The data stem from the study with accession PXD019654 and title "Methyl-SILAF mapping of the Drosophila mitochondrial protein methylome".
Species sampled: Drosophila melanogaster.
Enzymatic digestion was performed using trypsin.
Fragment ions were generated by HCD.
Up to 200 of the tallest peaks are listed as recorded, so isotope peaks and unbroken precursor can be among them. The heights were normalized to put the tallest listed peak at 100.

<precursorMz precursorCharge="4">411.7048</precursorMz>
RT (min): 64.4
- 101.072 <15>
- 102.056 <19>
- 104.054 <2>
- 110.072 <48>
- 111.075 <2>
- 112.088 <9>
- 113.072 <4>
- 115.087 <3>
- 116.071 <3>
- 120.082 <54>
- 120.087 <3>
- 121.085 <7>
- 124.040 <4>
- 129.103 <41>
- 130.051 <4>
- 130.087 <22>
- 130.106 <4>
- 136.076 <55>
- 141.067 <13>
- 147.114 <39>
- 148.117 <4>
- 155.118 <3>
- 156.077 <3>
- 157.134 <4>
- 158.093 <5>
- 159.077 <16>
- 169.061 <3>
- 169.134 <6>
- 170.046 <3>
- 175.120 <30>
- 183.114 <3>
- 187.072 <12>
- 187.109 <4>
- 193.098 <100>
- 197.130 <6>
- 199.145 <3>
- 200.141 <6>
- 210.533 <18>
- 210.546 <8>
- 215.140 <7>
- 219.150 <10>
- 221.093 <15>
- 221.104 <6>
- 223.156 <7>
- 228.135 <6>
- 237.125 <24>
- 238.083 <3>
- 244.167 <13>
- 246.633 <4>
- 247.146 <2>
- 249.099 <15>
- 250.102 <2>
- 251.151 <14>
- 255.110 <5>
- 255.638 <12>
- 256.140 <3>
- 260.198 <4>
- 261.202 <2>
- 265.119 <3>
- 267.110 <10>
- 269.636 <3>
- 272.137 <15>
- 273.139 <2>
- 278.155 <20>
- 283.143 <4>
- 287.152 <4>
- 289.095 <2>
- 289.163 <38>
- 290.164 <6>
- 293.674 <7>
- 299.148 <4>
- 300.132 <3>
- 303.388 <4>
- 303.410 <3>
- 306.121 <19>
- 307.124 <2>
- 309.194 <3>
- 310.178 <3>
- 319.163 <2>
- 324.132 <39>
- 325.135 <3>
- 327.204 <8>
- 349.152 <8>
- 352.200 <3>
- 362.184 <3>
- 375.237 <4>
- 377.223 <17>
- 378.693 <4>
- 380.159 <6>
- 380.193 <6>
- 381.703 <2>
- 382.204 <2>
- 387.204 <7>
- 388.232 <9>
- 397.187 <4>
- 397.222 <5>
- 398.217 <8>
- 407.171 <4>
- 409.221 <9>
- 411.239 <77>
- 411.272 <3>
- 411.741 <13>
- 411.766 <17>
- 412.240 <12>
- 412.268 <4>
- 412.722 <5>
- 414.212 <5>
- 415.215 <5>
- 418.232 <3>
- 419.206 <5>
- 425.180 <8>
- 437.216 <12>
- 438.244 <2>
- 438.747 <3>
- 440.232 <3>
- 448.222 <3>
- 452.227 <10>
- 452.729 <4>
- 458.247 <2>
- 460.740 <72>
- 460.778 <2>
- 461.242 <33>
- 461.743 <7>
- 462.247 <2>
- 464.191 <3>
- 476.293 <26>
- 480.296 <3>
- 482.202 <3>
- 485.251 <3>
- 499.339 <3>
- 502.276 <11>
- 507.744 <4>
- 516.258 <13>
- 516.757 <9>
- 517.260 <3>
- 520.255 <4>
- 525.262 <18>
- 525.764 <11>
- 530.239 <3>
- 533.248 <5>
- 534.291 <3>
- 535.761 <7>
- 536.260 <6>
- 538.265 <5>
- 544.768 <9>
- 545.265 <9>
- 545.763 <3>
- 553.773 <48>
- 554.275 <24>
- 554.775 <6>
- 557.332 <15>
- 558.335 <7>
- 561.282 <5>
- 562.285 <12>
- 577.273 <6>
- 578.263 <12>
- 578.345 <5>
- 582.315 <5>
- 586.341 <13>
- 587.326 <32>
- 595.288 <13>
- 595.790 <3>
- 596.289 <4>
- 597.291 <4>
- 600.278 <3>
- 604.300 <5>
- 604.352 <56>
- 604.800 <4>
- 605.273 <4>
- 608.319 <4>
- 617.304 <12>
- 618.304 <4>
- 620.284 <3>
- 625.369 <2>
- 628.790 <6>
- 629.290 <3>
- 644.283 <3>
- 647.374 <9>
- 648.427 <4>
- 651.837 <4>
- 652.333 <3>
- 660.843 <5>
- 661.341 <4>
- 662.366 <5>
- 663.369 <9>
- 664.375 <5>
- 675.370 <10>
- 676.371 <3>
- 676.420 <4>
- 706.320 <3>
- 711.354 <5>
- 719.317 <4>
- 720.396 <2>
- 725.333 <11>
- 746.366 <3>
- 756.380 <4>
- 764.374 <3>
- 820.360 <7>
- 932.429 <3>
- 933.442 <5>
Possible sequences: {"GEHLTGEFRDNVNR": 0.99}
Modified residues: none
Precursor mass error: +5.4 ppm
Intensity explained: 40%
Bond coverage: 12 of 13
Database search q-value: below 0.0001
Source protein: GH16740p (GstT4, Q8MRM0)
Measured neutral mass: 1642.790 Da
Peak assignments: 102.056 -> imm E | 110.072 -> imm H | 111.075 -> imm H isotope | 112.088 -> imm R-NH3 | 120.082 -> imm F | 121.085 -> imm F isotope | 158.093 -> y1-NH3+ | 159.077 -> a2+ | 169.061 -> b2-H2O+ | 175.120 -> y1+ | 187.072 -> b2+ | 269.636 -> b5++ | 272.137 -> y2-NH3+ | 273.139 -> y2-NH3+ isotope | 289.163 -> y2+ | 290.164 -> y2+ isotope | 306.121 -> b3-H2O+ | 307.124 -> b3-H2O+ isotope | 324.132 -> b3+ | 325.135 -> b3+ isotope | 352.200 -> int(HLT) | 362.184 -> int(EHL-H2O) | 378.693 -> y6-NH3++ | 380.193 -> int(EHL) | 387.204 -> y6++ | 388.232 -> y3+ | 409.221 -> a4+ | 419.206 -> b4-H2O+ | 437.216 -> b4+ | 452.227 -> y7-NH3++ | 452.729 -> y7-NH3++ isotope | 460.740 -> y7++ | 461.242 -> y7++ isotope | 461.743 -> y7++ 2nd isotope | 462.247 -> y7++ 3rd isotope | 485.251 -> y4-NH3+ | 502.276 -> y4+ | 516.258 -> y8-H2O++ | 516.757 -> y8-H2O++ isotope | 517.260 -> y8-H2O++ 2nd isotope | 520.255 -> b5-H2O+ | 525.262 -> y8++ | 525.764 -> y8++ isotope | 533.248 -> int(FRDN) | 538.265 -> b5+ | 544.768 -> y9-H2O++ | 545.265 -> y9-H2O++ isotope | 545.763 -> y9-H2O++ 2nd isotope | 553.773 -> y9++ | 554.275 -> y9++ isotope | 554.775 -> y9++ 2nd isotope | 577.273 -> b6-H2O+ | 595.288 -> b6+ | 596.289 -> b6+ isotope | 600.278 -> y5-NH3+ | 604.300 -> y10++ | 604.800 -> y10++ isotope | 617.304 -> y5+ | 618.304 -> y5+ isotope | 628.790 -> b11++ | 629.290 -> b11++ isotope | 651.837 -> y11-H2O++ | 652.333 -> y11-H2O++ isotope | 660.843 -> y11++ | 661.341 -> y11++ isotope | 706.320 -> b7-H2O+ | 756.380 -> y6-NH3+